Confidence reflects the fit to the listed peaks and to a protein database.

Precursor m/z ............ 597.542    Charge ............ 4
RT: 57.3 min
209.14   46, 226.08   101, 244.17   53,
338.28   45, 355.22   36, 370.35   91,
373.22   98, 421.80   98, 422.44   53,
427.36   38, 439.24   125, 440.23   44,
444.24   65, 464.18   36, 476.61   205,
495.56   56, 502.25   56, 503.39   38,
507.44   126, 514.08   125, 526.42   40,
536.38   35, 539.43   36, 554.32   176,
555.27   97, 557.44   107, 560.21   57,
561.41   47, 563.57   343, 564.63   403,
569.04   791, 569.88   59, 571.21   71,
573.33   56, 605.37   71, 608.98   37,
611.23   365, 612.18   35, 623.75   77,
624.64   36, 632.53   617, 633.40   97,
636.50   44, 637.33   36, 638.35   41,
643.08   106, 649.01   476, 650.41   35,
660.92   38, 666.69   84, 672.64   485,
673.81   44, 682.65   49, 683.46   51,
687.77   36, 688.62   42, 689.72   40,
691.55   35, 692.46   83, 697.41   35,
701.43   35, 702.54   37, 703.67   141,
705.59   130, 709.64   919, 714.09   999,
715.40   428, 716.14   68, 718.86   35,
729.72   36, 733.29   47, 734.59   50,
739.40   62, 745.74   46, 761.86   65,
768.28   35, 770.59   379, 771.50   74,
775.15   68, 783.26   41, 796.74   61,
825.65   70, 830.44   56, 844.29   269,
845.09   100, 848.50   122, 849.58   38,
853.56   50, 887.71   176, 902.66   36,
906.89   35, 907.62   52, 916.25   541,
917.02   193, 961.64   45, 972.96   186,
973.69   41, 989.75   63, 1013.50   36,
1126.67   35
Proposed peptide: DKEALGSFIYHLC[Carbamidomethyl]NGKDTYR (99%)
Cleavages seen: 15 of 19
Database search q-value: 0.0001
Observed mass: 2386.139 Da
Residues whose order the peaks leave open: D1-K2, C13-N14, G15-K16, Y19-R20
Interpreted peaks: 338.28 is y2; 439.24 is y3; 554.32 is y4; 739.40 is y6; 370.35 is y6++; 1013.50 is y8; 507.44 is y8++; 1126.67 is y9; 632.53 is y10++; 714.09 is y11++; 476.61 is y11+++; 770.59 is y12++; 514.08 is y12+++; 844.29 is y13++; 887.71 is y14++; 916.25 is y15++; 611.23 is y15+++; 972.96 is y16++; 649.01 is y16+++; 672.64 is y17+++; 715.40 is y18+++; 244.17 is b2; 373.22 is b3; 444.24 is b4; 557.44 is b5; 701.43 is b7; 848.50 is b8; 961.64 is b9; 226.08 is b2-H2O; 355.22 is b3-H2O; 440.23 is y3 iso1; 849.58 is b8 iso1

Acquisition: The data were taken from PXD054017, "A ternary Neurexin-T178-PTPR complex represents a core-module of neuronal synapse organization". The study covers Mus musculus and Rattus norvegicus. Sample conditions: material: brain membrane fraction; treatment: affinity purification with anti-NRX1-3; method: Orbitrap Elite, CID top10. Digestion: trypsin. The fragment scans are low resolution (about ±0.5 m/z).